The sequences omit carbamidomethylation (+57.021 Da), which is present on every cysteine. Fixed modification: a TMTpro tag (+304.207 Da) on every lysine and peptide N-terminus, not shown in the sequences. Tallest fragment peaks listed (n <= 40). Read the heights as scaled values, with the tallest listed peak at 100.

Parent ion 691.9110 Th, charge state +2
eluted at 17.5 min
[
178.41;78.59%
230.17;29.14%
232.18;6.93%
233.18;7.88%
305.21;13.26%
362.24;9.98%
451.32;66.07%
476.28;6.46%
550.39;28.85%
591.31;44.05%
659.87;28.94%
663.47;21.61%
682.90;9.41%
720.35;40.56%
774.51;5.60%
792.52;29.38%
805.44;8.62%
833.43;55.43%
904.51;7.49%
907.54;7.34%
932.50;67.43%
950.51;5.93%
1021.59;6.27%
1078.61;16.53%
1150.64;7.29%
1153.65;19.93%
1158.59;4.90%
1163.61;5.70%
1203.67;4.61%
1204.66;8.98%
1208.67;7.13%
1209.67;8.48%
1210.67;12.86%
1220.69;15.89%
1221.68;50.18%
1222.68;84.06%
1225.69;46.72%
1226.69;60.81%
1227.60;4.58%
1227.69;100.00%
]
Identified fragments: 451.32 is y1, 550.39 is y2, 663.47 is y3, 792.52 is y4, 907.54 is y5, 1021.59 is y6, 362.24 is b1, 476.28 is b2, 591.31 is b3, 720.35 is b4, 833.43 is b5, 932.50 is b6, 774.51 is y4-H2O, 805.44 is a5, 904.51 is a6, 682.90 is precursor-H2O++, 305.21 is intact tag
Putative peptide: GNDELVK 99%
Molecular formula: C48[13C]14H105N11[15N]4O19
Mass error: +0.9 ppm
Intensity explained: 41%
Backbone bonds with an ion: 6 of 6
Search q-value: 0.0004
Protein: Condensin complex subunit 1 (NCAPD2, Q15021)
Precursor neutral mass: 1381.807 Da

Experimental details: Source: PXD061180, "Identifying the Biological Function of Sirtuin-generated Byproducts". The sample material stems from Homo sapiens. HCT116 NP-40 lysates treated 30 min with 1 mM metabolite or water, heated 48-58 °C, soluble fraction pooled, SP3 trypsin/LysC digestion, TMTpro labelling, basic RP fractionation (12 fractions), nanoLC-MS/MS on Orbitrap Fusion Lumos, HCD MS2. Conditions of this sample: strain: HCT116; material: cell lysate; extract: soluble fraction after 48-58 °C heat gradient; multiplexed treatments: water control, O-acetyl-ADP-ribose, ADP-ribose, nicotinamide, NAD, AMP (1 mM each). The proteins were cleaved with trypsin. Mass spectrometer Orbitrap Fusion Lumos, fragmentation HCD.